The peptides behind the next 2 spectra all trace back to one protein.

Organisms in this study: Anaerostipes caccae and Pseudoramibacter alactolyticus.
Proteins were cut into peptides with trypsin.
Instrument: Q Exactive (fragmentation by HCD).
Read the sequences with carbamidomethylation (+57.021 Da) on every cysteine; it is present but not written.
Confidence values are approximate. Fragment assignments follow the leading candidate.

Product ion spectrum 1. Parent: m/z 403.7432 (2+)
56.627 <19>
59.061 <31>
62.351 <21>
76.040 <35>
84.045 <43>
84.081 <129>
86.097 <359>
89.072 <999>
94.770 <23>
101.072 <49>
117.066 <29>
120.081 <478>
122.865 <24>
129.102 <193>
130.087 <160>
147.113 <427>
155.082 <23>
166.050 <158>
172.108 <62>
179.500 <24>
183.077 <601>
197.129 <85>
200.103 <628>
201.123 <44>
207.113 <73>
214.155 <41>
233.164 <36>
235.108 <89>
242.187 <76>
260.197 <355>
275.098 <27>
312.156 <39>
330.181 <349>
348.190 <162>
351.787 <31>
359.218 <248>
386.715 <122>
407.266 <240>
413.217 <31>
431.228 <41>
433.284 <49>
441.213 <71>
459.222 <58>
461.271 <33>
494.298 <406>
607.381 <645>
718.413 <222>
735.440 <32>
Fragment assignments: 147.113: y1 +K; 260.197: y2 +L; 407.266: y3 +F; 494.298: y4 +S; 607.381: y5 +L; 735.440: y6 +Q; 200.103: b2 +AQ; 129.102: y1-18; 130.087: y1-17; 242.187: y2-18; 718.413: y6-17; 359.218: y6-18^2+; 183.077: b2-17; 172.108: a2; 201.123: internal LS; 207.113: internal SF-28; 235.108: internal SF; 330.181: internal LSF-18; 348.190: internal LSF; 84.045: Q-17 immonium; 84.081: K-17 immonium; 86.097: L/I immonium; 101.072: Q immonium; 120.081: F immonium
Top hit: AQLSFLK
ID confidence: 99%
Other possibilities: none close

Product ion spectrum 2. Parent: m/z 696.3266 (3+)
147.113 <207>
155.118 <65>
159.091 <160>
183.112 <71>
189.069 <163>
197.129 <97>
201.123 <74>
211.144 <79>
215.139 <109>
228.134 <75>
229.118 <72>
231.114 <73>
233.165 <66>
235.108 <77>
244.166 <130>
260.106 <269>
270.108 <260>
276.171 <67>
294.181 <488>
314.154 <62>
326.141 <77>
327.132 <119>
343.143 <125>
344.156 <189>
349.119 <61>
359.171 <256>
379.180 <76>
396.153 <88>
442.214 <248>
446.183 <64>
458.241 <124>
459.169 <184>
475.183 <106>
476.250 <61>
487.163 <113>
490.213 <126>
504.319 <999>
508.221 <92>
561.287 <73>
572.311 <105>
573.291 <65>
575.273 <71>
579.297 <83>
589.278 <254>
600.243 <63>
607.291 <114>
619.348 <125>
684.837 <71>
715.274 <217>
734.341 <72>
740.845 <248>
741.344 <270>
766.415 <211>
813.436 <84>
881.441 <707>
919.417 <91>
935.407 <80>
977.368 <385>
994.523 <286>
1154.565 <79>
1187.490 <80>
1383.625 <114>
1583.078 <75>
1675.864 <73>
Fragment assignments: 147.113: y1 +K; 294.181: y2 +F; 504.319: y4 +PI; 619.348: y5 +D; 766.415: y6 +F; 881.441: y7 +D; 994.523: y8 +I; 1154.565: y9 +C; 1383.625: y12 +GDG; 740.845: y13^2+ +P; 189.069: b2 +MG; 260.106: b3 +A; 508.221: b5 +FT; 607.291: b6 +V; 276.171: y2-18; 490.213: b5-18; 589.278: b6-18; 579.297: a6; 183.112: internal TV-18; 197.129: internal VP; 201.123: internal TV; 211.144: internal PI; 229.118: internal ID; 270.108: internal PGD; 327.132: internal PGDG; 475.183: internal DFDP; 487.163: internal PGDGC; 600.243: internal PGDGCI; 741.344: y13^2+ isotope
Top hit: MGAFTVPGDGCIDFDPIFK
ID confidence: 99%
Other possibilities: none close

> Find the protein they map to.
Inosose dehydratase (iolE, B0MFL3, Anaerostipes caccae).

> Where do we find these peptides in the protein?
AQLSFLK (92-98), MGAFTVPGDGCIDFDPIFK (240-258).

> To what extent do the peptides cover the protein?
They account for 26 of the protein's 299 residues (9%).